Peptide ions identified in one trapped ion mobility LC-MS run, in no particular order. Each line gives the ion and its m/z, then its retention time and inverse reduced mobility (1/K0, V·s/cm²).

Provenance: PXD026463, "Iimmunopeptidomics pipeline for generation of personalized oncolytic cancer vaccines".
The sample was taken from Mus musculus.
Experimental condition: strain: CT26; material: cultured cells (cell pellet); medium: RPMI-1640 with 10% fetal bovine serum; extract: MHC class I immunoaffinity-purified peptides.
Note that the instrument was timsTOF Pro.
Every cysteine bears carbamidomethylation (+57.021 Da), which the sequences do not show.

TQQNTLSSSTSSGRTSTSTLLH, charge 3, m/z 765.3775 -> 1/K0 1.090, RT 13.6 min
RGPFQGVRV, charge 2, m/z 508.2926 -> 1/K0 0.871, RT 13.1 min
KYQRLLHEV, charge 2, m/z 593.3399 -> 1/K0 0.949, RT 10.0 min
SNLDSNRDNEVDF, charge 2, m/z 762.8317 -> 1/K0 1.024, RT 17.4 min
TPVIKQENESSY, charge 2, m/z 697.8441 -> 1/K0 1.014, RT 12.6 min
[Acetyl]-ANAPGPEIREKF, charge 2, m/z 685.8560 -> 1/K0 1.020, RT 17.5 min
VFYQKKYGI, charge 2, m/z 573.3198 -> 1/K0 0.952, RT 13.5 min
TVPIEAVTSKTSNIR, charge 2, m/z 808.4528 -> 1/K0 1.138, RT 15.7 min
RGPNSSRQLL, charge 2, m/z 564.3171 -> 1/K0 0.926, RT 9.7 min
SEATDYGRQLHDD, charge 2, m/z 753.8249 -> 1/K0 1.044, RT 11.3 min
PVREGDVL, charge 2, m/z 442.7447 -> 1/K0 0.814, RT 10.7 min
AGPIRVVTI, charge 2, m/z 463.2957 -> 1/K0 0.799, RT 19.6 min
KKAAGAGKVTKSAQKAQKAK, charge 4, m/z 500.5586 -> 1/K0 0.829, RT 12.9 min